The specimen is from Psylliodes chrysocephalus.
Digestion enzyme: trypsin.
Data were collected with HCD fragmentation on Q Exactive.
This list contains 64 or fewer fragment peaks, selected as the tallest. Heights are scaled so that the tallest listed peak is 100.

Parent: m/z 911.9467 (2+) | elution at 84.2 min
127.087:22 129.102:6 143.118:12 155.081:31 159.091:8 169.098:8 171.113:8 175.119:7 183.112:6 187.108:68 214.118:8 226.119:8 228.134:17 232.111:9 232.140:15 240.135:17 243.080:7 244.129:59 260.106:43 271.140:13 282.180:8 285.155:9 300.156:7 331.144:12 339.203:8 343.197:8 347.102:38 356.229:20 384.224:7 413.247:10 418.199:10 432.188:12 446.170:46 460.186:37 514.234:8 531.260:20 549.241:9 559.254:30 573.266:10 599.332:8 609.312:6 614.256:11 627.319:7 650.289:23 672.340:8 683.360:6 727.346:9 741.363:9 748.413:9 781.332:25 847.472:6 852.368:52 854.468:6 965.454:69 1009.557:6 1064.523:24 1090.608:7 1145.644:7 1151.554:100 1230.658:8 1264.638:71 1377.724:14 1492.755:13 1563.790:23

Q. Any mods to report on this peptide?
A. Yes. Modification(s): carbamidomethylation on C2.

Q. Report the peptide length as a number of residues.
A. Peptide length = 17 residues.

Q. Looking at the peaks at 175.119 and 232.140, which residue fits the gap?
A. The difference is 57.021, which corresponds to glycine (G), residue mass 57.021.

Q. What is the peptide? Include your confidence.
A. {"VC[Carbamidomethyl]ADIISVLAMTMGEGR": 0.99}

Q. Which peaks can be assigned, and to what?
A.
  169.10 internal-SV-H2O
  175.12 y1
  187.11 internal-SV
  232.11 a2
  232.14 y2
  260.11 b2
  300.16 internal-ADI
  331.14 b3
  347.10 internal-C[Carbamidomethyl]AD
  446.17 b4
  460.19 internal-C[Carbamidomethyl]ADI
  531.26 a5
  549.24 y5
  559.25 b5
  650.29 y6
  672.34 b6
  741.36 b7-H2O
  781.33 y7
  852.37 y8
  965.45 y9
  1064.52 y10
  1151.55 y11
  1264.64 y12
  1377.72 y13
  1492.76 y14
  1563.79 y15

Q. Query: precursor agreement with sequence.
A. Since the calculated m/z is 911.9466, the error works out to +0.1 ppm.